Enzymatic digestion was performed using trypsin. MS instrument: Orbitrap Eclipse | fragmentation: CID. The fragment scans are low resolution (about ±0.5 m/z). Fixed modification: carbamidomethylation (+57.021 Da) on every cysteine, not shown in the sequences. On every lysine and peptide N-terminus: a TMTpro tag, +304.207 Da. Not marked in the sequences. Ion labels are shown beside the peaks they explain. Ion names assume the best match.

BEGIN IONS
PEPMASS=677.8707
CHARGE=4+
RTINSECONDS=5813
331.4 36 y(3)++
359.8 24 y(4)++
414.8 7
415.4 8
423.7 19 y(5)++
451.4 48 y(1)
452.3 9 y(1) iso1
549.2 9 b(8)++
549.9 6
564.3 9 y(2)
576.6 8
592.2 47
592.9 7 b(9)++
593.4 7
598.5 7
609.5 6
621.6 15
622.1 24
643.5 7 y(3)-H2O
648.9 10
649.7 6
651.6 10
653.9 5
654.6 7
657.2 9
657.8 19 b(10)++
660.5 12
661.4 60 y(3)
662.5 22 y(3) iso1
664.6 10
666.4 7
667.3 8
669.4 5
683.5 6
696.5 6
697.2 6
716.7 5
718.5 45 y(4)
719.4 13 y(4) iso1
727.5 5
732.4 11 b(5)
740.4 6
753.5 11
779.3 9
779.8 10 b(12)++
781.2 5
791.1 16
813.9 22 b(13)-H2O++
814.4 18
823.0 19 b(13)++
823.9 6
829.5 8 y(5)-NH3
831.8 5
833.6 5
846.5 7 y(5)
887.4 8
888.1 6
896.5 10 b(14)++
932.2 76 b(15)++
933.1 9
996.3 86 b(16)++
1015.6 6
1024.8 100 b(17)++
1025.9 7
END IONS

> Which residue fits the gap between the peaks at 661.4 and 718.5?
Observed difference: 57.1. Matching residue: glycine (G). Residue mass: 57.0.

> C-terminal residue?
Residue: lysine (K).

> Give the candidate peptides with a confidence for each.
GAALDVHESEPFSFAQGPLK
Reliability: almost certain

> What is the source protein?
C-terminal-binding protein 2 (Ctbp2, P56546), residues 292 to 311.